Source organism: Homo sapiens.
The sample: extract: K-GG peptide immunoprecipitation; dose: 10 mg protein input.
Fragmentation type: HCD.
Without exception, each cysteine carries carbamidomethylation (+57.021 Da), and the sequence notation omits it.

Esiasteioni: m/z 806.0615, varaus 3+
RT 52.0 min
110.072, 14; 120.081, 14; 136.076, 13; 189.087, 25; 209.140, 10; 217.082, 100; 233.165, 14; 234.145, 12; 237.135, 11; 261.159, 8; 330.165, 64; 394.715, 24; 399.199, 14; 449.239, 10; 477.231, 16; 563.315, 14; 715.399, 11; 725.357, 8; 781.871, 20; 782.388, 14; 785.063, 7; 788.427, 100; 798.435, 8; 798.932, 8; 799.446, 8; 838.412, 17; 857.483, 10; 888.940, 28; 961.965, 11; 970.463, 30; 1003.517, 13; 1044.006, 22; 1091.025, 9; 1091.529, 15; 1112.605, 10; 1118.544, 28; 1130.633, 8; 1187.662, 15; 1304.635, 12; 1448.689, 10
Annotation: [(261.159, "y2 +KN"), (563.315, "y5 +SKS"), (788.427, "y7 +PQ"), (394.715, "y7^2"), (1003.517, "y9 +SQ"), (1118.544, "y10 +D"), (1304.635, "y12 +SV"), (1448.689, "y14 +GS"), (781.871, "y15^2 +N"), (838.412, "y16^2 +L"), (888.940, "y17^2 +T"), (970.463, "y18^2 +Y"), (1044.006, "y19^2 +F"), (217.082, "b2 +SE"), (330.165, "b3 +L"), (477.231, "b4 +F"), (961.965, "y18-17^2"), (1091.529, "y20-18^2"), (189.087, "a2"), (449.239, "a4"), (120.081, "imm(F)"), (136.076, "imm(Y)")]
Peptide call: SELFYTLNGSSVDSQPQSKSKN
Match probability: 99%
Molecular formula: C103H162N28O39
Theoretical neutral mass: 2415.1554 Da
Mass error: +3.0 ppm
Explained intensity: 76%
Cleavages seen: 13 of 21
From protein: Ubiquitin carboxyl-terminal hydrolase CYLD (CYLD, Q9NQC7)
Location: 352-373
Precursor neutral mass: 2415.163 Da
Stretches of unproven order: S1-E2, G9-S10, S11-V12, S14-Q15, P16-Q17, S18-S20, K21-N22